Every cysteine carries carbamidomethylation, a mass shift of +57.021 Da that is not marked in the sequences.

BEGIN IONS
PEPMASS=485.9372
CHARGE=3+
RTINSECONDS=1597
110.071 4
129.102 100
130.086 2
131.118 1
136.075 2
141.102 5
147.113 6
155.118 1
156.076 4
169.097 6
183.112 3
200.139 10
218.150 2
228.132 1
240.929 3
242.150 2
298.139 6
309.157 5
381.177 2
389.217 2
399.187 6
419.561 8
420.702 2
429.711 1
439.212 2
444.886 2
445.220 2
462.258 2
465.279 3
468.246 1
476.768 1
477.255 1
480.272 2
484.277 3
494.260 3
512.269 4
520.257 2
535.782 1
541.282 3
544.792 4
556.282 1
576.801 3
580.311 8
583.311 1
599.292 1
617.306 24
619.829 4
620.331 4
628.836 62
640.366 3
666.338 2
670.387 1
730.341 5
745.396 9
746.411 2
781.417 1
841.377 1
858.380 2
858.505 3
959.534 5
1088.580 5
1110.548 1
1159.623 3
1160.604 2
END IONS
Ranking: {"AKPAETLKPMGNAK": "99%"}
Mods: none
Chemical formula: C63H110N18O19S
Calculated mass: 1454.7915 Da
Explained intensity: 81%
Backbone bonds with an ion: 11 of 13
Taxon: Homo sapiens
Measured neutral mass: 1454.790 Da
Peak labels:
y1	147.113
y2	218.150
y4	389.217
y5	520.257
y6	617.306
y6^2	309.157
y7	745.396
y9	959.534
y9^2	480.272
y10	1088.580
y10^2	544.792
y11	1159.623
y11^2	580.311
y12^2	628.836
y12^3	419.561
y13^3	462.258
b2	200.139
b12^2	619.829
y1-18	129.102
y1-17	130.086
y10-18^2	535.782
b2-17	183.112
internal-PA-28	141.102
internal-PA	169.097
internal-PAE	298.139
internal-PAET	399.187
internal-PAETL	512.269
internal-PAETLK	640.366
b12^2 isotope	620.331

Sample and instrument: The sample originates from Homo sapiens. Ions fragmented via HCD.